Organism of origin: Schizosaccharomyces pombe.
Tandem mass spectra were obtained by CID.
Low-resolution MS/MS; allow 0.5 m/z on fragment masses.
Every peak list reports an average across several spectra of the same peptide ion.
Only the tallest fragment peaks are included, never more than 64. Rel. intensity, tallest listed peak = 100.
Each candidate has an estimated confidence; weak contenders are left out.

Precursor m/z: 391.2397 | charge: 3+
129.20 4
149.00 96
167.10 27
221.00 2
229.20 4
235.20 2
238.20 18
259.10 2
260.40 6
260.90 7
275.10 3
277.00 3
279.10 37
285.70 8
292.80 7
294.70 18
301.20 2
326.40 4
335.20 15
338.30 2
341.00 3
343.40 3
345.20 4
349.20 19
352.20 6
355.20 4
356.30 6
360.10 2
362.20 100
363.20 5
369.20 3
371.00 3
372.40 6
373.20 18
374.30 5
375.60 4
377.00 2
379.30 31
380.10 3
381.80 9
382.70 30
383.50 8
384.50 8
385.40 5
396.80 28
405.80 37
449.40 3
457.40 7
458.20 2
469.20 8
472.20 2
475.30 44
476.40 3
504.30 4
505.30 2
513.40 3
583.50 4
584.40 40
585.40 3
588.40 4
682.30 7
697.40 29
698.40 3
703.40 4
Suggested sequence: KNLLDLLSQK (99%)
Modified residues: none | Monoisotopic mass: 1170.6972 Da | Protein match: LisH domain-containing protein C1711.05 (SPBC1711.05, Q9P785) | Protein positions: 46-55 | Residues the ladder does not order: K1-L3, Q9-K10
Fragment ions:
238.20: y4^2
275.10: y2
294.70: y5^2
345.20: y3-17
349.20: b6^2
352.20: y6^2
356.30: b3
362.20: y3
363.20: y3 13C
396.80: b7-18^2
405.80: b7^2
475.30: y4
476.40: y4 13C
584.40: b5
585.40: b5 13C
588.40: y5
697.40: b6
698.40: b6 13C
703.40: y6